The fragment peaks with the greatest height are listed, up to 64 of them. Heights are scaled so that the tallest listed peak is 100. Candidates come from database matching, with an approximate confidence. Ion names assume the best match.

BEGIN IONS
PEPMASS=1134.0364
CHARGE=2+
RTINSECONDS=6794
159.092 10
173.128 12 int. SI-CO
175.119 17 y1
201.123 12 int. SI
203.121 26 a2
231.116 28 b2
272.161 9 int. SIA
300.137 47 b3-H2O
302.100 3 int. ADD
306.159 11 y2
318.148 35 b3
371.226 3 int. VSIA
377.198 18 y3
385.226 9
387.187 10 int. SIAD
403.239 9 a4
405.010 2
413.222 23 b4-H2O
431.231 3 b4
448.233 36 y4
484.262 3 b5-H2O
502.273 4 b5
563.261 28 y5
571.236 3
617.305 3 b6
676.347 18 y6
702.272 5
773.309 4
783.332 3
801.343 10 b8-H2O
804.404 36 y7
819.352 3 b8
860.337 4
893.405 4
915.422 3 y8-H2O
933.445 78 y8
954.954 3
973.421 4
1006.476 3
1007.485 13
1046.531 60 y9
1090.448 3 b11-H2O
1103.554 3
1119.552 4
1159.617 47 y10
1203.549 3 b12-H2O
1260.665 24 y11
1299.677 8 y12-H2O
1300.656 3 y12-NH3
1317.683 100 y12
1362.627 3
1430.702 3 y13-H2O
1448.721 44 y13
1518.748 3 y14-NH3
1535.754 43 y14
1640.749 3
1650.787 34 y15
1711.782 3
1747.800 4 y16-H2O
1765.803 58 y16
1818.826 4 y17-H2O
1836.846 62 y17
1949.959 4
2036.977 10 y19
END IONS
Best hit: MVSIADDSMGTLIEQLDAAMR (99%)
Molecular formula: C93H159N25O34S3; Calculated monoisotopic mass: 2266.0643 Da; Protein: Swt1-like HEPN domain-containing protein (Pden_3679, A1B8A2); Precursor neutral mass: 2266.058 Da

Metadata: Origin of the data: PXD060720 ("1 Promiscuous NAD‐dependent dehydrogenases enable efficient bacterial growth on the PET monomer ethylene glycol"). Taxonomy: Paracoccus denitrificans SD1. The proteins were cleaved with trypsin. Fragment spectra were generated by HCD and measured on Orbitrap Exploris 480.